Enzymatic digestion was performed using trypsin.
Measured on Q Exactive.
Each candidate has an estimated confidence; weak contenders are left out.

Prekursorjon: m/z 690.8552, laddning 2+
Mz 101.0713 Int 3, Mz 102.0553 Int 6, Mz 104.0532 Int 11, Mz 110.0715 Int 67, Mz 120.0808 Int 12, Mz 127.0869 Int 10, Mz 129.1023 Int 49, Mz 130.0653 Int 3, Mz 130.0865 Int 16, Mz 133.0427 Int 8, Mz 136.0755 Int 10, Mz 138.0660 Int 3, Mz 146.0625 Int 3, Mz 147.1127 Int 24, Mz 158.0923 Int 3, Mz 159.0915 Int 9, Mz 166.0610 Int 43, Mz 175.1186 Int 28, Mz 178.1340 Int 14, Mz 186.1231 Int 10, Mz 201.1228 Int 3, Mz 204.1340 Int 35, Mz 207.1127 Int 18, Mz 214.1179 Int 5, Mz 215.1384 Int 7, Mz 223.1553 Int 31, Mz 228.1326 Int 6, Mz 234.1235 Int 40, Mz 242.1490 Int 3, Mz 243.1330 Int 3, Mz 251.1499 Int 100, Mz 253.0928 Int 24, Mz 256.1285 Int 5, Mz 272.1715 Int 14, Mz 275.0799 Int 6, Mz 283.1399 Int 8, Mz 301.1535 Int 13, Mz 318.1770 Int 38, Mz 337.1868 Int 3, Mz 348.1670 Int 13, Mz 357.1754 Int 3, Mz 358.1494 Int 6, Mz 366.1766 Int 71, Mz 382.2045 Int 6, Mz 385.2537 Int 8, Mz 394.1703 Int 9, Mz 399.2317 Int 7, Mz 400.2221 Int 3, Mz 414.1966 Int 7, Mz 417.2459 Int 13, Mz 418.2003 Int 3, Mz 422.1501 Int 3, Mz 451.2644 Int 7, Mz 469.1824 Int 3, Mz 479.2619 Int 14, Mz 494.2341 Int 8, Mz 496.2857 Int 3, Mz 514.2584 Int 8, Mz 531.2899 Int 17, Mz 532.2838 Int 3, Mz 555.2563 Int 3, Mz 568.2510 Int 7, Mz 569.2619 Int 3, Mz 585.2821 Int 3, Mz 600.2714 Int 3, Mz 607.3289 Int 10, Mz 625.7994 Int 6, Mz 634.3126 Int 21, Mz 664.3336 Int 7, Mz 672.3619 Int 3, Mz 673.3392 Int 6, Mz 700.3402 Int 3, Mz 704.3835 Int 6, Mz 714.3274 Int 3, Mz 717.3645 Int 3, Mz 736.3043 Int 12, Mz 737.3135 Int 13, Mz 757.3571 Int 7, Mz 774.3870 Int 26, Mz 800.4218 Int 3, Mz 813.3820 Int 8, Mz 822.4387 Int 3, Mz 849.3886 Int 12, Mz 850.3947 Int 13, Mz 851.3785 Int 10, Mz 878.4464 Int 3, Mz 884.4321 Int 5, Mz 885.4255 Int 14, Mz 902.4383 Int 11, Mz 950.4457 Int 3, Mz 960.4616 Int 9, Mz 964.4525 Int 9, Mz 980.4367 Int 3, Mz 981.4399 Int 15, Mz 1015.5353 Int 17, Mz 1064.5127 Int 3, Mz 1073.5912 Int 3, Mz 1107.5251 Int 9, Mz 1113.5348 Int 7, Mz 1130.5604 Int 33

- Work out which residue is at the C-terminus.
  Lysine, K.

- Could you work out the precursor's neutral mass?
  The neutral mass is 1379.696 Da, from (m/z − 1.00728) × 2.

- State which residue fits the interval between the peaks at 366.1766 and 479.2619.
  The residue matching the gap of 113.0853 is leucine or isoleucine (L/I), residue mass 113.0841.

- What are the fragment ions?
  m/z 147.1127: y1 +K
m/z 204.1340: y2 +G
m/z 318.1770: y3 +N
m/z 417.2459: y4 +V
m/z 531.2899: y5 +N
m/z 717.3645: y6 +W
m/z 774.3870: y7 +G
m/z 902.4383: y8 +Q
m/z 1015.5353: y9 +I
m/z 1130.5604: y10 +D
m/z 634.3126: y11²⁺ +H
m/z 251.1499: b2 +LH
m/z 366.1766: b3 +D
m/z 479.2619: b4 +I
m/z 664.3336: b6 +QG
m/z 964.4525: b8 +WN
m/z 129.1023: y1-H2O
m/z 130.0865: y1-NH3
m/z 186.1231: y2-H2O
m/z 301.1535: y3-NH3
m/z 399.2317: y4-H2O
m/z 400.2221: y4-NH3
m/z 514.2584: y5-NH3
m/z 700.3402: y6-NH3
m/z 757.3571: y7-NH3
m/z 885.4255: y8-NH3
m/z 1113.5348: y10-NH3
m/z 625.7994: y11-NH3²⁺
m/z 348.1670: b3-H2O
m/z 223.1553: a2
m/z 451.2644: a4
m/z 214.1179: NV internal
m/z 242.1490: IQ internal
m/z 253.0928: HD internal
m/z 357.1754: DIQ internal
m/z 358.1494: GWN internal
m/z 414.1966: DIQG internal
m/z 494.2341: HDIQ internal
m/z 101.0713: immonium Q
m/z 110.0715: immonium H
m/z 159.0915: immonium W

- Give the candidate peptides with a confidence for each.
  1. LHDIQGWNVNGK (near certain)

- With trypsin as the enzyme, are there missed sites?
  No.

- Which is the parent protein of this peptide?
  Sushi domain-containing protein (DPMN_100300, A0A9D4LH93), residues 146 to 157.